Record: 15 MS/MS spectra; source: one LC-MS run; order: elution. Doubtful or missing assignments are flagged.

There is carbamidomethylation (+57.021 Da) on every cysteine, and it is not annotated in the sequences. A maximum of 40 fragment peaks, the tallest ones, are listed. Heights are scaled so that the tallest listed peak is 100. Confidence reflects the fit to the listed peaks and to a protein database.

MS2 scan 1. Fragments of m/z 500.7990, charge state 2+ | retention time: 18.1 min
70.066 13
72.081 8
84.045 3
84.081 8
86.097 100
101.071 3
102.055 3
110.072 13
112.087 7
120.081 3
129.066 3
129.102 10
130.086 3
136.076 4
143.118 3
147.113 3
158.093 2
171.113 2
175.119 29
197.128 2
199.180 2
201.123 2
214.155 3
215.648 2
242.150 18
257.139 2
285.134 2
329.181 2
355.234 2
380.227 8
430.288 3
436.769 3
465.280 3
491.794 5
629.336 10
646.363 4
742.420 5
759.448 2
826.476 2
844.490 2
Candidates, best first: no confident match
Precursor neutral mass: 999.583 Da

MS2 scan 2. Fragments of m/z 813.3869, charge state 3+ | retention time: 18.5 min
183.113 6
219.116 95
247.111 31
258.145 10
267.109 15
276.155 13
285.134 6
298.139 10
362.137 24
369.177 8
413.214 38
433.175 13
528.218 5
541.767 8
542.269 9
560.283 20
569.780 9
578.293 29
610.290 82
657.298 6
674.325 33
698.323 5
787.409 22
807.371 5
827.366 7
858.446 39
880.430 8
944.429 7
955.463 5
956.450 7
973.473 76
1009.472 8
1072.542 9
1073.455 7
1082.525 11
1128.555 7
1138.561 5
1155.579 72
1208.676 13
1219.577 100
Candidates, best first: no confident match
Precursor neutral mass: 2437.139 Da

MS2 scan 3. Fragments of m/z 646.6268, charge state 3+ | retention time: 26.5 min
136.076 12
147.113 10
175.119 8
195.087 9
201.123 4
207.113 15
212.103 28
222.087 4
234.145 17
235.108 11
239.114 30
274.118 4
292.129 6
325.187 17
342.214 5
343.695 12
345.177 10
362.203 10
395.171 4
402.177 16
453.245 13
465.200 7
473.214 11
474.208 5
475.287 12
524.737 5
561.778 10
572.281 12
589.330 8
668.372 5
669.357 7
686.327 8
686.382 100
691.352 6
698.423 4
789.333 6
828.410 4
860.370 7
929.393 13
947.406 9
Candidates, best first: no reliable match
Precursor neutral mass: 1936.859 Da

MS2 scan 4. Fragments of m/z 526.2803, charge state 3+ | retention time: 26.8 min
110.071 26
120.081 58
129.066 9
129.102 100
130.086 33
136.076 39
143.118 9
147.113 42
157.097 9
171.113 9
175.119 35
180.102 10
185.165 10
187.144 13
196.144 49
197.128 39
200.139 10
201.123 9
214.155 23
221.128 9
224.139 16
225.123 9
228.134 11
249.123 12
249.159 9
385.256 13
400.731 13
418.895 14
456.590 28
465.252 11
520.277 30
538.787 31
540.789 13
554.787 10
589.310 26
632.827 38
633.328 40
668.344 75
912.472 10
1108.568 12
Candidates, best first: no reliable match
Precursor neutral mass: 1575.819 Da

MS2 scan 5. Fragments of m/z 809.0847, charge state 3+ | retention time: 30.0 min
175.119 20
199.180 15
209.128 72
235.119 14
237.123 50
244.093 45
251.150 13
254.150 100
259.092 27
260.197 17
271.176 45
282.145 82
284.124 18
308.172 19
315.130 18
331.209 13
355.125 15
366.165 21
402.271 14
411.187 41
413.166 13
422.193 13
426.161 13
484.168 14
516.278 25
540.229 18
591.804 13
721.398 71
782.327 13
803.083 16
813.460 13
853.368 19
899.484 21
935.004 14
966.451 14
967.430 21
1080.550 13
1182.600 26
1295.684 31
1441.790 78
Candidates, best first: no reliable match
Precursor neutral mass: 2424.232 Da

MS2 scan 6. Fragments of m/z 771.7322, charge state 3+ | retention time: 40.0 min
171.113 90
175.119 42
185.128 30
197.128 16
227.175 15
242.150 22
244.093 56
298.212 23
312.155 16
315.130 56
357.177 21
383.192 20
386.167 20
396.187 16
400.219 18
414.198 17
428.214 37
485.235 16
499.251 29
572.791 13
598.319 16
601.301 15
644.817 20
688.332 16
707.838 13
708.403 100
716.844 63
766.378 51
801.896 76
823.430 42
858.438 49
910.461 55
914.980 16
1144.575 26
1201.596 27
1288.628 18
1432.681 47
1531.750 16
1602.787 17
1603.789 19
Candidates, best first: no confident match
Precursor neutral mass: 2312.175 Da

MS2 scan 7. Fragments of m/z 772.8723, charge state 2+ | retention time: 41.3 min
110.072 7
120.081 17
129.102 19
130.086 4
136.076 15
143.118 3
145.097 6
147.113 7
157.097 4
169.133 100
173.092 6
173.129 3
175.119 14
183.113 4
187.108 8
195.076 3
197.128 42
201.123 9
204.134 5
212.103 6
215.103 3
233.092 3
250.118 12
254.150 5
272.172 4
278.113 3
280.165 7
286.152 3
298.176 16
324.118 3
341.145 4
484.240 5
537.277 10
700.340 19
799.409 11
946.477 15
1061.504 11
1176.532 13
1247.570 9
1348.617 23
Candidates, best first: none found
Precursor neutral mass: 1543.730 Da

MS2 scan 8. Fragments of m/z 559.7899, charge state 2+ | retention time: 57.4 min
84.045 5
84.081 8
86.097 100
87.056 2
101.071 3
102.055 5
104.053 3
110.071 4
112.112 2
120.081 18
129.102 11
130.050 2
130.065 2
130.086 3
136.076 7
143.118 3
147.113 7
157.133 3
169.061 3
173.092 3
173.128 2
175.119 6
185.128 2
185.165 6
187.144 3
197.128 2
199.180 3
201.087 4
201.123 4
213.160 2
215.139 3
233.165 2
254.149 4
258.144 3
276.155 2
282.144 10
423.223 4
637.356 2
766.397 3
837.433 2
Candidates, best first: unidentified
Precursor neutral mass: 1117.565 Da

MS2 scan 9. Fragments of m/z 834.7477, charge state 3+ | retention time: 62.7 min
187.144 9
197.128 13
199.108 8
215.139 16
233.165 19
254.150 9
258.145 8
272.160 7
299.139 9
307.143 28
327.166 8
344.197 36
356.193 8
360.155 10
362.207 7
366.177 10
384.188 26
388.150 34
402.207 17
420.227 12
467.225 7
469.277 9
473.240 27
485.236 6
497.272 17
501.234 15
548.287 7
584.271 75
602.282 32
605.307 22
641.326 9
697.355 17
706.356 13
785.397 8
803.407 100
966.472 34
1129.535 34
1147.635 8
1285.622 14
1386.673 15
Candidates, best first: unassigned
Precursor neutral mass: 2501.221 Da

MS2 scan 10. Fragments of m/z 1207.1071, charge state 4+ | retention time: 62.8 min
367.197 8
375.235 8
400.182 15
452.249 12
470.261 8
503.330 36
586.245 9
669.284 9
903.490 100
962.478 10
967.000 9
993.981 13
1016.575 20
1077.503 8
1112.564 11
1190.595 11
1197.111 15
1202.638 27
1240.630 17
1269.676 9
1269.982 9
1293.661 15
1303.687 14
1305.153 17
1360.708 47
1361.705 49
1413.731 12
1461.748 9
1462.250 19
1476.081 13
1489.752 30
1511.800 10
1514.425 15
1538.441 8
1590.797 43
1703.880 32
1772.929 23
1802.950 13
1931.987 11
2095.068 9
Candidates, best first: no confident match
Precursor neutral mass: 4824.399 Da

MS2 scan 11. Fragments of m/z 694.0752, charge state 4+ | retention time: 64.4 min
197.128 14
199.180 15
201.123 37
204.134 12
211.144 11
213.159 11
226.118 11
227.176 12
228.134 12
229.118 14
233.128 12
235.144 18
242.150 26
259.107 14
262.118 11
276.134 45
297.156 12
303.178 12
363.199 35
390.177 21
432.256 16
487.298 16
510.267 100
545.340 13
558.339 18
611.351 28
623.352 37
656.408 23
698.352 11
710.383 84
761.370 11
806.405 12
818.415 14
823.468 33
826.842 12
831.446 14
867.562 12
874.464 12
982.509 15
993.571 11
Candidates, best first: unassigned
Precursor neutral mass: 2772.272 Da

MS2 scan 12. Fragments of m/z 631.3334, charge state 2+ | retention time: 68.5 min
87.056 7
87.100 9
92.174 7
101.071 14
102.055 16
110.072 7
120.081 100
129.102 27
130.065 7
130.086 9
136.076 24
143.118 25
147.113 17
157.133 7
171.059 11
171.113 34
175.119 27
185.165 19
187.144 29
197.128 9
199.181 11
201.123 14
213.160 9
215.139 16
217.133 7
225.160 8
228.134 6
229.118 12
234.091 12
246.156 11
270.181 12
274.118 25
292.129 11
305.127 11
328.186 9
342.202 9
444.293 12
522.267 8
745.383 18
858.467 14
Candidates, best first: no reliable match
Precursor neutral mass: 1260.652 Da

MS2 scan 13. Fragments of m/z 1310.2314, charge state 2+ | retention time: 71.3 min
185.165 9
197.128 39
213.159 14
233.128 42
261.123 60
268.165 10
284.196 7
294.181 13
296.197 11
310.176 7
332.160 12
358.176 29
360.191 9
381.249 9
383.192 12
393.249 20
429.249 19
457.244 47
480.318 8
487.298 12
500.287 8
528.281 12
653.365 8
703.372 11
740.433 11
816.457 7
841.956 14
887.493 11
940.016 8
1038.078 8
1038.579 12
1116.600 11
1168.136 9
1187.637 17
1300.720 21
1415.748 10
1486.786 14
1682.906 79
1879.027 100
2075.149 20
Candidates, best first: not identified
Precursor neutral mass: 2618.448 Da

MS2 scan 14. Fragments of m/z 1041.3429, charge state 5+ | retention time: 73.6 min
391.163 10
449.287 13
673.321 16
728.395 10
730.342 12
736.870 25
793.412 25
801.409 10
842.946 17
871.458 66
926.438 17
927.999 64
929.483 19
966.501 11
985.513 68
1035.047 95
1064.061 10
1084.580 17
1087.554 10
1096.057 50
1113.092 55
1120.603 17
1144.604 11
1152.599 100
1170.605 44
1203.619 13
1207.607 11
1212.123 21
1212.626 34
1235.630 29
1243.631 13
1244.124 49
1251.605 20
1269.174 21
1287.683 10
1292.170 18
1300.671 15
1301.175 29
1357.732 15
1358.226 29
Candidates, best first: no peptide assigned
Precursor neutral mass: 5201.678 Da

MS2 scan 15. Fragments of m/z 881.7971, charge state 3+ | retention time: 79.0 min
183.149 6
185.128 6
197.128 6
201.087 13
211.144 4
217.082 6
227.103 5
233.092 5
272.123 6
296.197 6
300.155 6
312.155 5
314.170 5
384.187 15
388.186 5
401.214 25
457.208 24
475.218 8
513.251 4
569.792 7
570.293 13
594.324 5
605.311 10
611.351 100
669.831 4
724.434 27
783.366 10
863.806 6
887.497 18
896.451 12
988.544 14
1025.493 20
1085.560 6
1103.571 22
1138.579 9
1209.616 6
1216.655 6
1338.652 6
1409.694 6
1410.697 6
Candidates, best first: {"QWEDKIIELAEALDTYIPLPER selected as M+1": "90%"}
Explained intensity: 86%
Bonds covered: 7 of 21
Precursor neutral mass: 2642.369 Da (M+1 peak)
Order not shown by the fragments: Q1-A12, P18-L19, P20-R22
Fragment annotation: y3 at 401.214 | y5 at 611.351 | y6 at 724.434 | y7 at 887.497 | y8 at 988.544 | y9 at 1103.571 | y10 at 1216.655 | y3-NH3 at 384.187 | y5-NH3 at 594.324 | y9-H2O at 1085.560 | b6-NH3 at 783.366 | b7-NH3 at 896.451 | b8-NH3 at 1025.493 | b8-NH3²⁺ at 513.251 | b9-NH3 at 1138.579 | b9-NH3²⁺ at 569.792 | b10-NH3 at 1209.616 | b10-NH3²⁺ at 605.311 | b11-NH3 at 1338.652 | b11-NH3²⁺ at 669.831 | b12-NH3 at 1409.694 | internal IP-CO at 183.149 | internal LA at 185.128 | internal AE at 201.087 | internal IP at 211.144 | internal DT at 217.082 | internal PE at 227.103 | internal AEA at 272.123 | internal ALD at 300.155 | internal ELA at 314.170 | b9-NH3²⁺+i at 570.293 | b12-NH3+i at 1410.697

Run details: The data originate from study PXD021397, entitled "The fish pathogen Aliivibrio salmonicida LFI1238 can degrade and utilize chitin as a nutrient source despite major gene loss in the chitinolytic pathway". Species sampled: Aliivibrio salmonicida LFI1238. Sample details: strain: LFI1238; medium: minimal medium with 1% beta-chitin as sole carbon source; time: mid-exponential phase. The protease here was trypsin. Spectra from Q Exactive, fragmentation method HCD.